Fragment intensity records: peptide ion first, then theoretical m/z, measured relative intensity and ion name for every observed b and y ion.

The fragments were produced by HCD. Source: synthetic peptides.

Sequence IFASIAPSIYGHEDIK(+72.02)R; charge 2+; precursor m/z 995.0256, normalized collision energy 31
175.1190  15 y1
261.1598  43 b2
332.1969  24 b3
375.2350  7 y2
419.2289  26 b4
488.3191  23 y3
532.3130  8 b5
545.2698  3 y8 2+
601.8118  2 y9 2+
603.3461  13 y4
603.3501  13 b6
629.3350  1 b12 2+
645.3279  5 y10 2+
693.8542  41 y11 2+
693.8563  41 b13 2+
700.4028  1 b7
729.3728  16 y12 2+
732.3887  7 y5
785.9149  1 y13 2+
829.4308  8 y14 2+
864.9494  2 y15 2+
869.4476  8 y6
900.5189  1 b9
926.4690  23 y7
938.4836  3 y16 2+
1089.5323  24 y8
1120.6038  1 b11
1202.6165  4 y9
1257.6626  1 b12
1289.6484  7 y10
1386.7012  100 y11
1386.7052  100 b13
1457.7383  46 y12
1501.7322  1 b14
1570.8224  4 y13
1657.8544  4 y14
1728.8915  5 y15

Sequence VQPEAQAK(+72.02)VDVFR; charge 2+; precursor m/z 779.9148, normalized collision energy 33
175.1190  12 y1
228.1343  18 b2
322.1874  6 y2
325.1870  1 b3
421.2558  15 y3
517.7851  1 y8 2+
525.2667  1 b5
536.2827  11 y4
553.3036  1 y9 2+
635.3511  13 y5
666.3513  32 y11 2+
730.3806  1 y12 2+
835.4672  19 y6
906.5043  31 y7
1034.5629  20 y8
1105.6000  41 y9
1234.6426  15 y10
1331.6954  100 y11

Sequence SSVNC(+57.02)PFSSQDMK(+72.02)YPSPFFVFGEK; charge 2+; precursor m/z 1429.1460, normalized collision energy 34
147.1128  9 y1
175.0713  3 b2
274.1397  5 b3
276.1554  5 y2
333.1768  22 y3
388.1827  17 b4
480.2453  56 y4
579.3137  28 y5
726.3821  24 y6
873.4505  5 y7
970.5033  52 y8
1057.5353  10 y9
1154.5880  100 y10
1317.6514  39 y11
1517.7675  8 y12
1648.8080  6 y13
1763.8350  5 y14

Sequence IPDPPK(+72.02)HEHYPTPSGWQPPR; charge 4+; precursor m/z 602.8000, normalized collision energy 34
175.1190  35 y1
185.1159  12 y3 2+
211.1441  5 b2
272.1717  15 y2
326.1711  13 b3
369.2245  100 y3
429.5436  2 b10 3+
462.7379  11 y8 2+
497.2831  34 y4
562.2802  8 b9 2+
630.3078  2 y15 3+
643.8118  9 b10 2+
683.3624  5 y5
692.3383  7 b11 2+
740.3839  19 y6
742.8621  7 b12 2+
827.4158  21 y7
834.9045  2 b14 2+
863.4152  7 b15 2+
924.4686  21 y8
986.4942  2 b8
1122.5691  3 y10
1123.5531  6 b9
1286.6165  7 b10

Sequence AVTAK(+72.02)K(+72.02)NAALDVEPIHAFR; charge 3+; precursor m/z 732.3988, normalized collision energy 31
171.1128  78 b2
175.1190  50 y1
265.6453  12 y4 2+
272.1605  48 b3
322.1874  69 y2
370.7137  57 y6 2+
393.2245  36 y3
429.2400  22 b7 2+
435.2350  2 y7 2+
484.7693  19 y8 2+
500.2771  6 b9 2+
530.2834  22 y4
543.3137  7 b5
614.3326  23 b11 2+
634.3433  3 y11 2+
669.8619  15 y12 2+
726.8834  17 y13 2+
728.3881  6 b13 2+
740.4202  100 y6
826.9414  12 y14 2+
833.4565  7 b15 2+
857.4727  6 b7
926.9995  25 y15 2+
928.5098  16 b8
937.5045  2 b17 2+
962.5180  8 y16 2+
968.5312  38 y8
999.5469  7 b9
1013.0418  6 y17 2+
1083.5582  60 y9
1196.6422  30 y10
1227.6580  2 b11
1267.6793  15 y11
1338.7164  19 y12
1452.7594  21 y13